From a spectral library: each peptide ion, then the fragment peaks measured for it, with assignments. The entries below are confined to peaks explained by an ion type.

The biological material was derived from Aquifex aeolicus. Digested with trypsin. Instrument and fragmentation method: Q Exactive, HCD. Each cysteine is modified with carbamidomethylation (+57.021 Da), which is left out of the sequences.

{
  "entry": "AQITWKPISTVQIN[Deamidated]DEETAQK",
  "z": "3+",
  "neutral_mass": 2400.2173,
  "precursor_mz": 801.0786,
  "mz_array": [159.0905, 183.0763, 200.1029, 228.1333, 288.1348, 313.1862, 346.2098, 414.2347, 426.2695, 447.2551, 524.7444, 579.7701, 582.3037, 600.3170, 604.3407, 705.3452, 820.3677, 935.3921, 1048.4781, 1101.5546, 1108.6046, 1126.6162, 1158.5389, 1159.5052, 1176.5465, 1225.6877, 1673.8108],
  "intensity_array": [8, 17, 85, 9, 10, 14, 10, 9, 13, 18, 7, 12, 15, 9, 9, 13, 17, 100, 58, 12, 12, 12, 13, 31, 15, 14, 10],
  "annotation": ["imm(W)", "b2-NH3", "b2", "internal-VQ", "internal-TW", "b3", "y3", "b4", "internal-KPIS", "y4", "y9++", "y10-H2O++", "b5-H2O", "b5", "b11-H2O++", "y6", "y7", "y8", "y9", "y19++", "b10-H2O", "b10", "y10-H2O", "y10-NH3", "y10", "b11", "y15"]
}
Match confidence: 99%

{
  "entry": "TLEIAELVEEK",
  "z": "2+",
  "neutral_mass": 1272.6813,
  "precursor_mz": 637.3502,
  "mz_array": [187.1438, 197.1275, 215.1386, 314.1701, 344.1827, 387.1892, 504.2694, 617.3537, 746.3968, 817.4285, 930.5121, 1059.5520],
  "intensity_array": [100, 14, 57, 10, 27, 10, 11, 12, 10, 33, 19, 37],
  "annotation": ["a2", "b2-H2O", "b2", "internal-EIA", "b3", "y3-H2O", "y4", "y5", "y6", "y7", "y8", "y9"]
}
Match confidence: 99%

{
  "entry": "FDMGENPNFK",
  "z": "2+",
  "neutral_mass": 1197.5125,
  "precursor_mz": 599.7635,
  "mz_array": [235.1074, 263.1026, 294.1816, 359.1715, 391.1989, 488.2531, 505.2769, 619.3182, 748.3613, 805.3843, 936.4223, 1051.4487],
  "intensity_array": [82, 83, 16, 10, 11, 15, 98, 40, 19, 100, 78, 46],
  "annotation": ["a2", "b2", "y2", "internal-PNF", "y3-NH3", "y4-NH3", "y4", "y5", "y6", "y7", "y8", "y9"]
}
Match confidence: 99%